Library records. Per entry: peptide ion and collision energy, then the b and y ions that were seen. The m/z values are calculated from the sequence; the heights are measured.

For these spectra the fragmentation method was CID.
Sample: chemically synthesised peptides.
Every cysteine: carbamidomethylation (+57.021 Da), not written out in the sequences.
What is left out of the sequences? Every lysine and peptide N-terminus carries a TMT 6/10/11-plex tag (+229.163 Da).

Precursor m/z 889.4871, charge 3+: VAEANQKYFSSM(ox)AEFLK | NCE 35
376.28	67	y1
529.32	33	b3
600.36	67	b4
636.43	67	y3
681.89	67	b8++
755.43	100	b9++
765.47	33	y4
798.94	67	b10++
836.51	33	y5
842.46	67	b6
983.54	33	y6
1016.02	67	b14++
1089.55	33	b15++
1169.61	33	y16++

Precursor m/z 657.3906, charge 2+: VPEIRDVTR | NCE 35
276.17	2	y2
329.24	70	b1
375.24	70	y3
380.23	6	y6++
412.76	3	b5++
426.29	2	b2
444.75	1	y7++
470.28	12	b6++
490.26	24	y4
493.27	30	y8++
519.81	3	b7++
555.33	59	b3
570.33	26	b8++
646.36	1	y5
668.42	6	b4
759.45	31	y6
824.52	13	b5
888.49	2	y7
939.55	100	b6
985.54	68	y8
1038.61	4	b7
1139.66	17	b8

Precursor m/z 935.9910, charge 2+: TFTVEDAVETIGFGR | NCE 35
331.22	11	b1
379.21	1	y3
436.23	10	y4
478.29	14	b2
549.31	6	y5
579.33	26	b3
650.36	43	y6
678.40	21	b4
779.40	17	y7
807.45	28	b5
878.47	13	y8
949.51	100	y9
993.51	28	b7
1064.54	32	y10
1092.58	20	b8
1193.58	35	y11
1221.62	25	b9
1292.65	20	y12
1322.67	6	b10
1393.70	20	y13
1435.75	2	b11
1492.77	3	b12
1540.76	22	y14
1639.84	1	b13
1696.86	3	b14

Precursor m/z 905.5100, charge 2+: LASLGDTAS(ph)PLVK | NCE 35
343.25	13	b1
376.28	80	y1
414.29	8	b2
462.26	1	y6++
475.34	12	y2
501.32	9	b3
570.30	3	y8++
588.43	24	y3
614.41	13	b4
655.35	4	y10++
671.43	6	b5
685.48	100	y4
698.87	3	y11++
734.39	8	y12++
786.46	48	b6
852.48	12	y5
887.50	79	b7
923.52	3	y6
958.54	10	b8
1024.56	17	y7
1125.54	5	b9
1139.59	4	y8
1196.61	5	y9
1222.59	5	b10
1309.70	3	y10
1335.68	10	b11
1396.73	3	y11
1434.74	37	b12
1467.77	7	y12